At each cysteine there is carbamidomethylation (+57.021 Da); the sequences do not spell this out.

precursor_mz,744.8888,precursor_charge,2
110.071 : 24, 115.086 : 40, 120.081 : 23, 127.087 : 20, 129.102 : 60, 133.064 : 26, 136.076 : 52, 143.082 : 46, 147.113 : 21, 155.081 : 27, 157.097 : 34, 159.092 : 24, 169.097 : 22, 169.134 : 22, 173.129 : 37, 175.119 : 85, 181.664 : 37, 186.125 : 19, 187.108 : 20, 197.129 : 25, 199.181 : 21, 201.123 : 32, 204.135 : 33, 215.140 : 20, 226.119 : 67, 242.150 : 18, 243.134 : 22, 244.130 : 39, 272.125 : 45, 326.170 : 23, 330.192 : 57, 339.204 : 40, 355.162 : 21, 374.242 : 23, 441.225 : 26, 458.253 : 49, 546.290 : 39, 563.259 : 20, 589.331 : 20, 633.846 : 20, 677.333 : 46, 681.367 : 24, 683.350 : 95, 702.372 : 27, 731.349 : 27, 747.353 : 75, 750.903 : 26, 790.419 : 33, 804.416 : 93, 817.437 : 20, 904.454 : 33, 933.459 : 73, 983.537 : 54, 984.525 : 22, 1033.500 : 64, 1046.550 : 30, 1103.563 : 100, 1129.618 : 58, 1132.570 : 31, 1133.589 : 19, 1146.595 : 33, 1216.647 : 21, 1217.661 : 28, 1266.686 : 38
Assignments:
y1: 147.113
y2: 204.135
y4: 374.242
y6: 546.290
y7: 677.333
y8: 790.419
y9: 904.454
y10: 1033.500
y11: 1132.570
b2: 157.097
b3: 244.130
y2-18: 186.125
y2-17: 187.108
b3-18: 226.119
b4-18: 339.204
a2: 129.102
Likeliest peptide: GVSLVENLMGDAVGK
ID confidence: firm, 99%
Lower-ranked matches: none in contention
Modifications: none
Chemical formula: C63H109N17O22S
Theoretical neutral mass: 1487.7654 Da
Mass error: -1.6 ppm
Order not fixed by the main ion series: G1-V2, G10-D11, A12-V13
Probable co-eluting peptide: AAELGLEGAAFPWR [z=2] - b2 143.082, y1 175.119, b3 272.125, y3 458.253, y7 804.416, y8 933.459, y9 1046.550, y10 1103.563, y11 1216.647

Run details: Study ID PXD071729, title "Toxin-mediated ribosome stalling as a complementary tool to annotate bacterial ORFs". Sample: Mycobacterium tuberculosis H37Rv. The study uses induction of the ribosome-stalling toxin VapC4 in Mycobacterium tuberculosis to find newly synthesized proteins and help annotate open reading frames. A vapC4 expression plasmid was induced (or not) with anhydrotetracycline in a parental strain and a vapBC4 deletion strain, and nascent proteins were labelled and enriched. Digestion: trypsin. MS used: Orbitrap Eclipse.